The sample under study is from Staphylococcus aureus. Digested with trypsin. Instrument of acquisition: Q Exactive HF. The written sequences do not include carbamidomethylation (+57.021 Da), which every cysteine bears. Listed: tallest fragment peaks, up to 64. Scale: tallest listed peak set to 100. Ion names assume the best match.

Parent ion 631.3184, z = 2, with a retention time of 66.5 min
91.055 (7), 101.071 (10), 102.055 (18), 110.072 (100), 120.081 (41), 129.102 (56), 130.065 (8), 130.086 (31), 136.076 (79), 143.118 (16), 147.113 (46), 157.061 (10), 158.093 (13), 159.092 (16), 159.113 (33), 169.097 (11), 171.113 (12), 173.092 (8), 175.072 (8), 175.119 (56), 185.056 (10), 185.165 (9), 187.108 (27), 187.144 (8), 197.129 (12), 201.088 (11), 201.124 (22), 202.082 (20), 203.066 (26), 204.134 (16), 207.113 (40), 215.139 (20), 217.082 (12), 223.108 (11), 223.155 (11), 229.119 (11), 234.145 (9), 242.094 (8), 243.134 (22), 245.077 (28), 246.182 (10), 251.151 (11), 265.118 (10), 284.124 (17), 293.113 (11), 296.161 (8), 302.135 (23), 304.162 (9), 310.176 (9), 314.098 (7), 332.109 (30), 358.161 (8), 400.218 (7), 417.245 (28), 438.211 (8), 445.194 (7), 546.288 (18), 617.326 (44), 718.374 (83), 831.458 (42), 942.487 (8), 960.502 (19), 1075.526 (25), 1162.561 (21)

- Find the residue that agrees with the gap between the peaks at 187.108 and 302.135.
  Taking the difference yields 115.027, in agreement with aspartate (D), residue mass 115.027.

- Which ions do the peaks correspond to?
  y1 +R = 175.12, y2 +E = 304.16, y3 +L = 417.25, y4 +E = 546.29, y5 +A = 617.33, y6 +T = 718.37, y7 +L = 831.46, y8 +E = 960.50, y9 +D = 1075.53, y10 +S = 1162.56, b2 +VS = 187.11, b3 +D = 302.14, y1-NH3 = 158.09, y3-NH3 = 400.22, y8-H2O = 942.49, b2-H2O = 169.10, b3-H2O = 284.12, a2 = 159.11, int SDE-H2O = 314.10, int SDE = 332.11, int DEL = 358.16, int SDEL = 445.19, E immonium = 102.06

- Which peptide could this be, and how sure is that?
  VSDELTAELER, almost certain, 99%